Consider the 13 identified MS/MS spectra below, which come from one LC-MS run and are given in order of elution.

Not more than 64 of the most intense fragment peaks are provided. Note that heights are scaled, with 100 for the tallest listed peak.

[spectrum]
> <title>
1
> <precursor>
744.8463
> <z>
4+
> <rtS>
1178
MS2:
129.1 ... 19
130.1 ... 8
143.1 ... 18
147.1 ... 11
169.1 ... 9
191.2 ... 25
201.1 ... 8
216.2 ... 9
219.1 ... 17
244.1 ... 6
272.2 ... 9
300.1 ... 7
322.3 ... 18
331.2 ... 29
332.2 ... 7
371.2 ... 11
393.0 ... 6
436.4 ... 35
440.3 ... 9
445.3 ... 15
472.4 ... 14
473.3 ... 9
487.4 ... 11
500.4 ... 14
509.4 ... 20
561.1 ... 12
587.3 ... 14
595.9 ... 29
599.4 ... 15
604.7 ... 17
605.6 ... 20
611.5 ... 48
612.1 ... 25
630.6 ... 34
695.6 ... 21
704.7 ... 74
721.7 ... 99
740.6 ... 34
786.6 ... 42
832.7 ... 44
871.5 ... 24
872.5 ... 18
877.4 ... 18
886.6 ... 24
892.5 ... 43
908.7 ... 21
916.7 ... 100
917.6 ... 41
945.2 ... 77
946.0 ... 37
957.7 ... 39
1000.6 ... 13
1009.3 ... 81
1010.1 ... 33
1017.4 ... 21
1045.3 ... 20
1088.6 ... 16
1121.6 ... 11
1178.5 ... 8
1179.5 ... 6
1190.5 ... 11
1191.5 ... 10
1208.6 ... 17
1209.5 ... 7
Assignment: APCVSESQSAGAGPANAATQGKEGPYSEPSK
Estimated confidence: confident, 99%
Modified residues: none
Elemental formula: C123H194N36O48S
Monoisotopic mass: 2975.3567 Da
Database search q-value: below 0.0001
Protein match: PALM2-AKAP2 fusion protein (Pakap, O54931)
Neutral mass: 2975.356 Da
Peak identities: 129.1 is y1-H2O | 147.1 is y1 | 169.1 is b2 | 216.2 is y2-H2O | 244.1 is a3 | 272.2 is b3 | 331.2 is y3 | 371.2 is b4 | 440.3 is b5-H2O | 509.4 is b11^2 | 587.3 is b6 | 611.5 is y18^3 | 630.6 is y19^3 | 704.7 is y13^2 | 740.6 is parent-H2O^4 | 832.7 is y16^2 | 871.5 is b9-H2O | 916.7 is y18^2 | 945.2 is y19^2 | 1009.3 is y21^2 | 1017.4 is b11 | 1121.6 is y10 | 1178.5 is y11 | 1179.5 is y11 13C

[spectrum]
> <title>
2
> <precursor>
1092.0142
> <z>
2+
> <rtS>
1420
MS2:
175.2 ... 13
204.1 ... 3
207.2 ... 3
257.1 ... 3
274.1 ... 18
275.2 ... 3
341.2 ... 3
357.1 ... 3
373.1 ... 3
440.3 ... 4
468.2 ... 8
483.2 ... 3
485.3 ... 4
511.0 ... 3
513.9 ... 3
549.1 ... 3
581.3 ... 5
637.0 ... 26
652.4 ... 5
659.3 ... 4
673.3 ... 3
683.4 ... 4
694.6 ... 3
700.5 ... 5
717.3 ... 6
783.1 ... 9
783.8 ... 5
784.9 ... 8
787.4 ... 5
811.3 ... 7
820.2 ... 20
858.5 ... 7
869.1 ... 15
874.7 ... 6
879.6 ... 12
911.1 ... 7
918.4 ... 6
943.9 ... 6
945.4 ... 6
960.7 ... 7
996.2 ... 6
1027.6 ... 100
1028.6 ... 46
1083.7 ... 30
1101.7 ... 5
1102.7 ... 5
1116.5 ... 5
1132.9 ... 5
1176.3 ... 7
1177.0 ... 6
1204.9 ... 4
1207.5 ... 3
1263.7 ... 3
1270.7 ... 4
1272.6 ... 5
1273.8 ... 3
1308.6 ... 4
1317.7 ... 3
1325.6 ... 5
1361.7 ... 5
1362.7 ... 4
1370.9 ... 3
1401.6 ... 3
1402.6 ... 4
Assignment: SFSASQSTDREEASPVTEVR
Estimated confidence: fairly confident, 90%
Modified residues: none
Elemental formula: C89H143N27O37
Monoisotopic mass: 2182.0138 Da
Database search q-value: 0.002
Protein match: Zinc finger and BTB domain containing 21 (Zbtb21, E9Q444)
Neutral mass: 2182.014 Da
Peak identities: 175.2 is y1 | 207.2 is a2 | 257.1 is y2-NH3 | 274.1 is y2 | 637.0 is y11^2 | 683.4 is y6-NH3 | 700.5 is y6 | 787.4 is y7 | 858.5 is y8 | 1116.5 is y10 | 1272.6 is y11 | 1273.8 is y11 13C | 1308.6 is b12-NH3 | 1325.6 is b12

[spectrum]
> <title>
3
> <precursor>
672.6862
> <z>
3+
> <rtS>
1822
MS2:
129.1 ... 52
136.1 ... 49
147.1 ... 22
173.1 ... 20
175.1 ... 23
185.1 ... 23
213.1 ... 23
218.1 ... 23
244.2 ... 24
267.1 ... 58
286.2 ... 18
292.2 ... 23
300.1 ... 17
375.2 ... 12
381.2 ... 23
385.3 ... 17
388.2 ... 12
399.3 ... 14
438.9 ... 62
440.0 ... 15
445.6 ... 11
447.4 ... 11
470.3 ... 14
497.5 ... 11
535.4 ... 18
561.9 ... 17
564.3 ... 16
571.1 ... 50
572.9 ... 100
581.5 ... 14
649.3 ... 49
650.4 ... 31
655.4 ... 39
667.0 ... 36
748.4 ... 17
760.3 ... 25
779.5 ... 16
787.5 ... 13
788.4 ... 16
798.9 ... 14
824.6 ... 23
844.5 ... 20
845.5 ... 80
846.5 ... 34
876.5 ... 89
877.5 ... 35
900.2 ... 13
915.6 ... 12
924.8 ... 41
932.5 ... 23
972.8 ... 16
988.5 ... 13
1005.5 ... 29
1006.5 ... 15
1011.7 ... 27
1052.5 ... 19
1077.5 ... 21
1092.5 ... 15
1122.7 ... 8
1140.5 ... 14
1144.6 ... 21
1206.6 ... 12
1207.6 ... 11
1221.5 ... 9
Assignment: APSLKEAEGKEPEQFLSR
Estimated confidence: confident, 99%
Modified residues: none
Elemental formula: C88H142N24O30
Monoisotopic mass: 2015.0324 Da
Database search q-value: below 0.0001
Protein match: IQ calmodulin-binding motif-containing protein 1 (Iqcb1, Q8BP00)
Neutral mass: 2015.037 Da
Peak identities: 175.1 is y1 | 244.2 is y2-H2O | 375.2 is y3 | 381.2 is b11^3 or y6-H2O^2 | 438.9 is y7^2 | 497.5 is b10-H2O^2 or b5 | 561.9 is b11-H2O^2 | 571.1 is b11^2 | 649.3 is y17^3 | 650.4 is y5 | 667.0 is parent-H2O^3 | 760.3 is y13^2 | 779.5 is y6 | 824.6 is y14^2 | 876.5 is y7 | 877.5 is y7 13C | 915.6 is y16-H2O^2 | 924.8 is y16^2 | 988.5 is y8-NH3 | 1005.5 is y8 | 1006.5 is y8 13C | 1011.7 is b10 | 1122.7 is b11-H2O | 1140.5 is b11

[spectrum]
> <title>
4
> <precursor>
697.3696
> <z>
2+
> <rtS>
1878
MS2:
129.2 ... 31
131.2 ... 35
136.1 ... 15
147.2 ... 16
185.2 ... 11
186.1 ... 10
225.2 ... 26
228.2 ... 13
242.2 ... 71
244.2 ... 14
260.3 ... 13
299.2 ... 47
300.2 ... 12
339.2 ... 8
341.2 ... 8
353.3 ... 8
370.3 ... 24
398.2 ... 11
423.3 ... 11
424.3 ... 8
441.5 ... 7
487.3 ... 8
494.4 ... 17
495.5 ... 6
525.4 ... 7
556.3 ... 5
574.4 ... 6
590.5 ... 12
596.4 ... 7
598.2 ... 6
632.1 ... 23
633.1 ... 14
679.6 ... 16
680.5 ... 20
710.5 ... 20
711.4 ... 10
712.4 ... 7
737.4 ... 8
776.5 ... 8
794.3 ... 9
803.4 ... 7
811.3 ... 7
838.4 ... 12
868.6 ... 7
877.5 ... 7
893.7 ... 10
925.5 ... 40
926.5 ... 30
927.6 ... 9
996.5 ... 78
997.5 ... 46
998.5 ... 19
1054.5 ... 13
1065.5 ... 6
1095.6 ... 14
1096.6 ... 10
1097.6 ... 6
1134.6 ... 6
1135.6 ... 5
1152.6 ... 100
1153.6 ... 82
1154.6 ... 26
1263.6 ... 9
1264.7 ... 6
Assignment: LQGVASQSEAYLK
Estimated confidence: confident, 99%
Modified residues: none
Elemental formula: C61H100N16O21
Monoisotopic mass: 1392.7249 Da
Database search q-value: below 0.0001
Protein match: E3 ubiquitin-protein ligase TTC3 (Ttc3, O88196)
Neutral mass: 1392.725 Da
Peak identities: 129.2 is y1-H2O | 136.1 is imm. Y | 147.2 is y1 | 225.2 is b2-NH3 | 242.2 is b2 | 260.3 is y2 | 299.2 is b3 | 370.3 is a4 | 398.2 is b4 | 423.3 is y3 | 494.4 is y4 | 495.5 is y4 13C | 556.3 is b6 | 632.1 is y12-H2O^2 | 710.5 is y6 | 711.4 is y6 13C | 838.4 is y7 | 925.5 is y8 | 926.5 is y8 13C | 996.5 is y9 | 997.5 is y9 13C | 1095.6 is y10 | 1096.6 is y10 13C | 1152.6 is y11 | 1153.6 is y11 13C | 1263.6 is y12-NH3 | 1264.7 is y12-NH3 13C

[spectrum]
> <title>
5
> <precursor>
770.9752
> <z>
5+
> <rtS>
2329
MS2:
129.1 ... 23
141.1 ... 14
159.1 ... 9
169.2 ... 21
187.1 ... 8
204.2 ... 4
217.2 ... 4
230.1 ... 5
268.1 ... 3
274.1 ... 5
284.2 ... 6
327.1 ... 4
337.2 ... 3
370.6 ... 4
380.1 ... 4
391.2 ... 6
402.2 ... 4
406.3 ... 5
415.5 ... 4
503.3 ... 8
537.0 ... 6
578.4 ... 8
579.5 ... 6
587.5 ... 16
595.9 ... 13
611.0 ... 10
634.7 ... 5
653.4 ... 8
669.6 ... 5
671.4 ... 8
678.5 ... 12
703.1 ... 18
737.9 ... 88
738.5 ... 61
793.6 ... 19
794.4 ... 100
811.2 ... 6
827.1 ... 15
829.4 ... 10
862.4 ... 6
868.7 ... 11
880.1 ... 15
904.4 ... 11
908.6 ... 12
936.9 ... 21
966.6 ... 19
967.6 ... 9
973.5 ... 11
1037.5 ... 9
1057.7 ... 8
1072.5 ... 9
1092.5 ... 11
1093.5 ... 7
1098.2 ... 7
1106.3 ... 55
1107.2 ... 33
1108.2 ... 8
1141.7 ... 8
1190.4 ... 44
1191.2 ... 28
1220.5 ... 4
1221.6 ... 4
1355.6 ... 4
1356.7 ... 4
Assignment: TKGDTPASAAGDTLSVPAPAVQHEDTIKTECPNTNEGK
Estimated confidence: fairly confident, 90%
Modified residues: none
Elemental formula: C160H260N46O62S
Monoisotopic mass: 3849.8327 Da
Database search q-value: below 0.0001
Neutral mass: 3849.840 Da
Peak identities: 129.1 is y1-H2O | 187.1 is y2-NH3 | 204.2 is y2 | 230.1 is b2 | 402.2 is b4 | 415.5 is b9^2 | 503.3 is b5 | 537.0 is b12^2 | 587.5 is b13^2 | 611.0 is y11^2 | 653.4 is b7-H2O | 671.4 is b7 | 737.9 is y20^3 | 827.1 is y23^3 | 829.4 is b9 | 862.4 is y8 | 908.6 is y16^2 | 973.5 is y9-H2O | 1057.7 is y19^2 | 1072.5 is b12 | 1092.5 is y10 | 1093.5 is y10 13C | 1106.3 is y20^2 | 1141.7 is y21^2 | 1190.4 is y22^2 | 1220.5 is y11 | 1221.6 is y11 13C | 1355.6 is b15-H2O

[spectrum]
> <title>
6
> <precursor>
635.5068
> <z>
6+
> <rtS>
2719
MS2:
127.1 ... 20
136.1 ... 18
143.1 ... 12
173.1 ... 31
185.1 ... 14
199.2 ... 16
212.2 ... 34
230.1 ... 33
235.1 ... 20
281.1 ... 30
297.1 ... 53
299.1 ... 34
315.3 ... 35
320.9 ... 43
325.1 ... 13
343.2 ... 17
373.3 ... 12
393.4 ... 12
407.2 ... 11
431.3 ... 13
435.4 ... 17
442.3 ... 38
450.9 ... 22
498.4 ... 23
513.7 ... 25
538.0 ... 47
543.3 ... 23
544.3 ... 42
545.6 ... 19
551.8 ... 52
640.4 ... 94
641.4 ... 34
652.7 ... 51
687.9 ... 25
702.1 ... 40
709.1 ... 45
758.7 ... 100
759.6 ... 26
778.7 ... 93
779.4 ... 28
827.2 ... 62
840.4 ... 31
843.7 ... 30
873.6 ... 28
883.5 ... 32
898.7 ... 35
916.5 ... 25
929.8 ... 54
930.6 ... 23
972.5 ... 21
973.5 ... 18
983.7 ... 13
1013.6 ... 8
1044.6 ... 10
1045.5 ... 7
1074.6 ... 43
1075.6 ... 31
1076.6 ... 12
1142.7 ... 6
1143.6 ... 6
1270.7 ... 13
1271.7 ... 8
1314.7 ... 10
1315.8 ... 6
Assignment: GDGLVAPRPGSVAHPPHVIPNSPPSTPVPHSLPPSPSR
Estimated confidence: fairly confident, 90%
Modified residues: none
Elemental formula: C170H267N51O49
Monoisotopic mass: 3806.9969 Da
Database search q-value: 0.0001
Neutral mass: 3806.997 Da
Peak identities: 173.1 is b2 | 230.1 is b3 | 320.9 is y6^2 | 325.1 is b4-H2O | 343.2 is b4 | 442.3 is b5 | 538.0 is y10^2 | 543.3 is y5 | 640.4 is y6 | 641.4 is y6 13C | 652.7 is b20^3 | 827.2 is y16^2 | 840.4 is y8 | 929.8 is b19^2 | 1074.6 is y10 | 1075.6 is y10 13C | 1270.7 is y12 | 1271.7 is y12 13C | 1314.7 is b14 | 1315.8 is b14 13C

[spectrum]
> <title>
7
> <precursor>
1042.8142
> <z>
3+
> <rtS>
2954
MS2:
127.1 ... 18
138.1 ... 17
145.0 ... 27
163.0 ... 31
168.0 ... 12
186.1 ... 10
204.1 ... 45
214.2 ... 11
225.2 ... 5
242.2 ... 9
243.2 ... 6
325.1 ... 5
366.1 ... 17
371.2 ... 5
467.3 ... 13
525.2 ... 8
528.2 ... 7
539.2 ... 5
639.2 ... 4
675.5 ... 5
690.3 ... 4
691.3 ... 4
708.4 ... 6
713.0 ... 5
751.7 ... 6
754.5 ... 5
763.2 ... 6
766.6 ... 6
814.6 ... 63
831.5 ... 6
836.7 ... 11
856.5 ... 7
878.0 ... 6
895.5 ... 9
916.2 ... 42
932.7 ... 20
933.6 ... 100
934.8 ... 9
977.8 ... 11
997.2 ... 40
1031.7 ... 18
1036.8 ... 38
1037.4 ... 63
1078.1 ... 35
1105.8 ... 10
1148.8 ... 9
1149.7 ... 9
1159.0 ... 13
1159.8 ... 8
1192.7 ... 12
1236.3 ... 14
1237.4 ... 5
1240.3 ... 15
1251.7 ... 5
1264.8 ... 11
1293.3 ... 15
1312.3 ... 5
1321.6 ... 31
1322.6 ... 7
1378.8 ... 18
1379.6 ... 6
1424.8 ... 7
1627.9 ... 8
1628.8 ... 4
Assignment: QLENGGGSSSESQTDRATAGMEPPSLFGSTK
Estimated confidence: fairly confident, 90%
Modified residues: none
Elemental formula: C127H204N38O52S
Monoisotopic mass: 3125.4207 Da
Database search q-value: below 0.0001
Protein match: Nuclear pore complex protein Nup50 (Nup50, Q9JIH2)
Neutral mass: 3125.421 Da
Peak identities: 168.0 is y3^2 | 186.1 is b3^2 | 214.2 is a2 | 225.2 is b2-NH3 | 242.2 is b2 | 371.2 is b3 | 467.3 is y9^2 or b4-H2O | 525.2 is b5-NH3 | 539.2 is y5 | 639.2 is b7-NH3 | 766.6 is y22^3 | 836.7 is y8 | 933.6 is y9 or y18^2 | 997.2 is y19^2 | 1036.8 is parent-H2O^3 | 1105.8 is y21^2 | 1148.8 is y22^2 | 1192.7 is y23^2 | 1236.3 is y24^2 | 1264.8 is y25^2 | 1293.3 is y26^2 | 1321.6 is y13 | 1322.6 is y13 13C | 1378.8 is y28^2

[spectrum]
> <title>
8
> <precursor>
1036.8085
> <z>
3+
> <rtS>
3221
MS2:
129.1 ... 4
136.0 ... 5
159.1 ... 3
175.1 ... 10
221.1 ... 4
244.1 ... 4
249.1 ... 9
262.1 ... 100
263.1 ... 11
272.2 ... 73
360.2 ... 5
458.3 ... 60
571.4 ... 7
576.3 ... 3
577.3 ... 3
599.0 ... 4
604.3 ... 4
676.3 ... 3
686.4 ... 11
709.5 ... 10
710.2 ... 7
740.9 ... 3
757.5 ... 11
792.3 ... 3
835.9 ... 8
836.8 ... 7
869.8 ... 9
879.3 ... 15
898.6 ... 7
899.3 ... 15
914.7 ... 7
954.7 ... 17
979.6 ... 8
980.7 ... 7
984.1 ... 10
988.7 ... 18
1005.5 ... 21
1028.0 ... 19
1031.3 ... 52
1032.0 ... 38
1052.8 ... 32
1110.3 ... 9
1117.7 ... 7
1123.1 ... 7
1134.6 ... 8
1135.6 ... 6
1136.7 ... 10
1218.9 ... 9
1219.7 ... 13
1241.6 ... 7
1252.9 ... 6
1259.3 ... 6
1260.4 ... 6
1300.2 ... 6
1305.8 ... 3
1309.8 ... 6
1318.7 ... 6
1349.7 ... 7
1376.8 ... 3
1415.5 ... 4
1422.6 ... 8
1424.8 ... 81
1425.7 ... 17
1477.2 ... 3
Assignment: [Gln->pyro-Glu]-QHPEEASERGYFQRFEEPAPLSYDSR
Estimated confidence: fairly confident, 90%
Modified residues: cyclisation to pyroglutamate on the N-terminus
Elemental formula: C137H194N38O46
Monoisotopic mass: 3107.4009 Da
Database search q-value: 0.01
Protein match: Tight junction protein 1 (Tjp1, P39447)
Neutral mass: 3107.404 Da
Peak identities: 136.0 is imm. Y | 175.1 is y1 | 221.1 is a2 | 244.1 is y2-H2O | 249.1 is b2 | 262.1 is y2 | 360.2 is y3-NH3 | 458.3 is b4-NH3 | 576.3 is a5 | 604.3 is b5 | 835.9 is y21^3 | 1005.5 is y9 | 1052.8 is b17^2 | 1134.6 is y10 | 1135.6 is y10 13C | 1136.7 is b19^2 | 1241.6 is b21^2

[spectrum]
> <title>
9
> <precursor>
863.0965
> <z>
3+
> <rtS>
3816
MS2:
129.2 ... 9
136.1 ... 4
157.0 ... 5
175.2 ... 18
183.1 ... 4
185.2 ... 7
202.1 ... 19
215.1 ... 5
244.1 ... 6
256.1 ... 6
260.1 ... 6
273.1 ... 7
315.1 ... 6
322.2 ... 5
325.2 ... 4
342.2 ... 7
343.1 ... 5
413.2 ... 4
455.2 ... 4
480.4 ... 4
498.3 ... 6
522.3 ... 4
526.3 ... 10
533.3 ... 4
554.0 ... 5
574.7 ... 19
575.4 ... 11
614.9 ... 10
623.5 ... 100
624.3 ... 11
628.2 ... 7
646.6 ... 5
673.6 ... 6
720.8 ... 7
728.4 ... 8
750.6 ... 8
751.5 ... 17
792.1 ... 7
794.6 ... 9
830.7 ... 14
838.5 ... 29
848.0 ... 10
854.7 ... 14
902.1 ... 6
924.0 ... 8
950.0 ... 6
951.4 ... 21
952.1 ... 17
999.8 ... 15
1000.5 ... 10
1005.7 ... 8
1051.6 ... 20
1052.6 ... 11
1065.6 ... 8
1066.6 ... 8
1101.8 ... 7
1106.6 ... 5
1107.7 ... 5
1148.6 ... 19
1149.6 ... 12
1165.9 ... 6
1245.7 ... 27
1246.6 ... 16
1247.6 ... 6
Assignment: SNASDDPLSLSPGTPPPLLNNSTHR
Estimated confidence: confident, 99%
Modified residues: none
Elemental formula: C109H175N33O40
Monoisotopic mass: 2586.2674 Da
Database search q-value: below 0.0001
Protein match: BRCA1-associated RING domain protein 1 (Bard1, O70445)
Neutral mass: 2586.268 Da
Peak identities: 175.2 is y1 | 202.1 is b2 | 256.1 is b3-NH3 | 273.1 is b3 | 342.2 is b4-H2O | 413.2 is y3 | 526.3 is y9^2 | 623.5 is y11^2 | 728.4 is y6 | 794.6 is y15^2 | 951.4 is y18^2 | 999.8 is y19^2 | 1000.5 is b10 | 1051.6 is y9 | 1052.6 is y9 13C | 1148.6 is y10 | 1149.6 is y10 13C | 1245.7 is y11 | 1246.6 is y11 13C

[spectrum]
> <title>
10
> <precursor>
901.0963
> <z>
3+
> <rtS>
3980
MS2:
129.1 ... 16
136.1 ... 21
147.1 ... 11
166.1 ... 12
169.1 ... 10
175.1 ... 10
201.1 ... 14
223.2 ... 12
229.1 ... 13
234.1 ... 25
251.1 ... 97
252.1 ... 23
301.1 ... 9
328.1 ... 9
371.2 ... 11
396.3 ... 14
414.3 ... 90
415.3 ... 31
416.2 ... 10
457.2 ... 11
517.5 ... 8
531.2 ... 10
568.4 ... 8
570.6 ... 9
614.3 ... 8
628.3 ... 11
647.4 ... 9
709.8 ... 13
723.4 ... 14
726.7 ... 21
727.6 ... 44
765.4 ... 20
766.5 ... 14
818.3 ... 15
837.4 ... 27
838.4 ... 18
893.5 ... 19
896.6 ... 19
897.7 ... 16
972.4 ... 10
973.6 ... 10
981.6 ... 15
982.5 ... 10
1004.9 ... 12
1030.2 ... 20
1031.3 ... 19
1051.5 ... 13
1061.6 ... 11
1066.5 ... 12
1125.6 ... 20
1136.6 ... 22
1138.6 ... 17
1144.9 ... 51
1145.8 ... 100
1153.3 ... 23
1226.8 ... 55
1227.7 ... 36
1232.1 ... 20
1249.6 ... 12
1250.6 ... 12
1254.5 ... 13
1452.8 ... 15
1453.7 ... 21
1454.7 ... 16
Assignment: LHYPMVEYCIPTTSGEDVRDFTK
Estimated confidence: confident, 99%
Modified residues: none
Elemental formula: C120H181N29O38S2
Monoisotopic mass: 2700.2564 Da
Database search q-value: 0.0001
Protein match: Utrophin (Utrn, E9Q6R7)
Neutral mass: 2700.267 Da
Peak identities: 129.1 is y1-H2O | 136.1 is imm. Y | 147.1 is y1 | 223.2 is a2 | 251.1 is b2 | 371.2 is b6^2 | 396.3 is b3-H2O | 414.3 is b3 | 415.3 is b3 13C | 517.5 is b8^2 | 614.3 is a5 | 723.4 is b6-H2O | 726.7 is y13^2 | 765.4 is y6 | 818.3 is b14^2 | 1066.5 is y9 | 1136.6 is b9 or y10-NH3 | 1144.9 is y20^2 or b20-H2O^2 | 1249.6 is b10 | 1254.5 is y11 | 1452.8 is y13

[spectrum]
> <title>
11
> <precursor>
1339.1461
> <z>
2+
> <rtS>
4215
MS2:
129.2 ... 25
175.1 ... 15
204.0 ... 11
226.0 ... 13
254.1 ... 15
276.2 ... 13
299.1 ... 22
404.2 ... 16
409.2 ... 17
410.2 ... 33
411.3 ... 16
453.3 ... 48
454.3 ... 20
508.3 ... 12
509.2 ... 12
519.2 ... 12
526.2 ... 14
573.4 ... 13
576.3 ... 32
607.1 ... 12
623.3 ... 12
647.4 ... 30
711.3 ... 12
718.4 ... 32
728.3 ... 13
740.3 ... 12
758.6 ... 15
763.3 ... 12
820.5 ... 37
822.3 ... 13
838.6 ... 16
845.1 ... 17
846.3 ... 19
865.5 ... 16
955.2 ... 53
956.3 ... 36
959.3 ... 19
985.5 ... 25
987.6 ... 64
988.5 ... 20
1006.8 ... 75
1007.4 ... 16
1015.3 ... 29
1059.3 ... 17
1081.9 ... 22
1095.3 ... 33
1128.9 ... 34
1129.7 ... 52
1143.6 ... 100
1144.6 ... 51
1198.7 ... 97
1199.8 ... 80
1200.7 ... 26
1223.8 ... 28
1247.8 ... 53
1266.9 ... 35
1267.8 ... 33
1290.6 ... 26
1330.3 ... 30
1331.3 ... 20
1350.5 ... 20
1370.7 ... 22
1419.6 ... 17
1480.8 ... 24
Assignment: QGIQVNSQFQQEFPSLQAAGDQEK
Estimated confidence: confident, 99%
Modified residues: none
Elemental formula: C115H177N33O41
Monoisotopic mass: 2676.2780 Da
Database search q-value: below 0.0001
Protein match: Proline-rich coiled-coil 2C (Prrc2c, S4R2E2)
Neutral mass: 2676.278 Da
Peak identities: 129.2 is y1-H2O | 276.2 is y2 | 299.1 is b3 | 404.2 is y3 | 409.2 is b4-H2O | 410.2 is b4-NH3 | 508.3 is b5-H2O | 519.2 is y4 | 526.2 is b5 | 576.3 is y5 | 623.3 is b6-NH3 | 647.4 is y6 | 718.4 is y7 | 838.6 is y15^2 | 846.3 is y8 | 985.5 is b9-NH3 | 1143.6 is y11 | 1144.6 is y11 13C | 1290.6 is y12 | 1330.3 is parent-H2O^2 | 1370.7 is b12-NH3 | 1419.6 is y13

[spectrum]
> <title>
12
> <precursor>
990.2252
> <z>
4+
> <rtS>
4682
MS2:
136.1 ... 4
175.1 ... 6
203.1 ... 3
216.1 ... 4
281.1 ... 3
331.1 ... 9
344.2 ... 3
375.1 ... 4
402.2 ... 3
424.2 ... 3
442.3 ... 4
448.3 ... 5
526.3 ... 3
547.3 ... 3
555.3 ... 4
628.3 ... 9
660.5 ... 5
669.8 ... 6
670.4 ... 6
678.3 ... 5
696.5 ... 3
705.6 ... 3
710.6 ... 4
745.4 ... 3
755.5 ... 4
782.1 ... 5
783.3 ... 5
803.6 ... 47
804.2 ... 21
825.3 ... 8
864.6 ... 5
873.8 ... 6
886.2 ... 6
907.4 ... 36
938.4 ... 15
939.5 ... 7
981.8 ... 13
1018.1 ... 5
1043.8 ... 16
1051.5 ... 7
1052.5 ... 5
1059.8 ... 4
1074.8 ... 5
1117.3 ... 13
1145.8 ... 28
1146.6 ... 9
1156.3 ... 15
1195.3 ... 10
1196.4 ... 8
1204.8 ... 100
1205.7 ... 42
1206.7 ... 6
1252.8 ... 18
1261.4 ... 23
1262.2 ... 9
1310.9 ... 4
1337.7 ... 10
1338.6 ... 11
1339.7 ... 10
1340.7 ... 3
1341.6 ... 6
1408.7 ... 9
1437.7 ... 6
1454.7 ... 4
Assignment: RTYSSDDILDDGVLPPTVTLSETSYQSERLEDEAR
Estimated confidence: fairly confident, 90%
Modified residues: none
Elemental formula: C167H265N45O66
Monoisotopic mass: 3956.8763 Da
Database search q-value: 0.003
Protein match: LIM domain only 7 (Lmo7, A0AAQ4VMW3)
Neutral mass: 3956.872 Da
Peak identities: 136.1 is imm. Y | 175.1 is y1 | 375.1 is y3 | 526.3 is b9^2 | 803.6 is y21^3 | 825.3 is b7 | 938.4 is b8 | 939.5 is b8 13C | 1051.5 is b9 | 1052.5 is b9 13C | 1156.3 is y20^2 | 1195.3 is b32^3 | 1204.8 is y21^2 | 1261.4 is y22^2 | 1310.9 is y23^2 | 1338.6 is b12 | 1339.7 is b12 13C | 1437.7 is b13

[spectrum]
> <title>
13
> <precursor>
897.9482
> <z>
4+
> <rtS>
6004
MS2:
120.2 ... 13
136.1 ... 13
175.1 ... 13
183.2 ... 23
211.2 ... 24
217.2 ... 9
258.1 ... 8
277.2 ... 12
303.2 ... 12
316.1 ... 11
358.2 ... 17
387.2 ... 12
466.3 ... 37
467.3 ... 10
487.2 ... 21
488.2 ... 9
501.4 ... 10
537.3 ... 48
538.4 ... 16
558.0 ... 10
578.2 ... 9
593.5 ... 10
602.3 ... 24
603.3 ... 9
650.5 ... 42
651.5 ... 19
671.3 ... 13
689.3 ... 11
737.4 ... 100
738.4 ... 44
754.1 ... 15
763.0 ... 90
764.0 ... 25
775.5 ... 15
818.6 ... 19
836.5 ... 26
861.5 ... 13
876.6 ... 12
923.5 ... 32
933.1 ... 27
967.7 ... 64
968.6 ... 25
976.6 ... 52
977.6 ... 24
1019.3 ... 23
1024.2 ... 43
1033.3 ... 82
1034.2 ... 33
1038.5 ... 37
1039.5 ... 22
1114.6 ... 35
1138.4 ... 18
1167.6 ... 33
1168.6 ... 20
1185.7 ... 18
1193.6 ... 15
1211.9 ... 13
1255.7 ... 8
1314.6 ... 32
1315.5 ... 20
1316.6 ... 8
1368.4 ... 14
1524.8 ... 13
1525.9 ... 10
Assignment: SGSKDGKDLLALDTFSNDSIPLFEDSVSLAYQR
Estimated confidence: confident, 99%
Modified residues: none
Elemental formula: C157H246N40O56
Monoisotopic mass: 3587.7631 Da
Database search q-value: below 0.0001
Protein match: Disks large homolog 5 (Dlg5, E9Q9R9)
Neutral mass: 3587.764 Da
Peak identities: 120.2 is imm. F | 136.1 is imm. Y | 175.1 is y1 | 303.2 is y2 | 466.3 is y3 | 467.3 is y3 13C | 501.4 is b10^2 | 537.3 is y4 | 538.4 is y4 13C | 593.5 is b12^2 | 650.5 is y5 | 651.5 is y5 13C | 689.3 is b20^3 | 737.4 is y6 | 738.4 is y6 13C | 763.0 is y13^2 | 818.6 is b16^2 | 836.5 is y7 | 923.5 is y8 | 933.1 is b18^2 | 967.7 is b19-H2O^2 | 976.6 is b19^2 | 1024.2 is b20-H2O^2 | 1033.3 is b20^2 | 1038.5 is y9 | 1039.5 is y9 13C | 1138.4 is b22^2 | 1167.6 is y10 | 1185.7 is b12 | 1193.6 is y21-H2O^2 | 1211.9 is b23^2 | 1314.6 is y11 | 1315.5 is y11 13C | 1368.4 is b26-H2O^2 | 1524.8 is y13 | 1525.9 is y13 13C

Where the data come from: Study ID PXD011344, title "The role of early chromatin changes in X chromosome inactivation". Species sampled: Mus musculus. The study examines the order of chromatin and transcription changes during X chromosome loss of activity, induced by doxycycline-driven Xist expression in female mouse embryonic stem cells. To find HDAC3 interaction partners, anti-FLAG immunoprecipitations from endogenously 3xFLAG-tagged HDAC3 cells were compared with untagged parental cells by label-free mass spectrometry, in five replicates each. Conditions of this sample: strain: TX1072 female embryonic stem cell line or derived clone; material: embryonic stem cell nuclear extract; extract: anti-FLAG immunoprecipitation, on-bead digest. The digest was prepared with trypsin. MS/MS on Orbitrap Fusion, fragmentation by HCD. Fragment masses are of low resolution, good to about 0.5 m/z.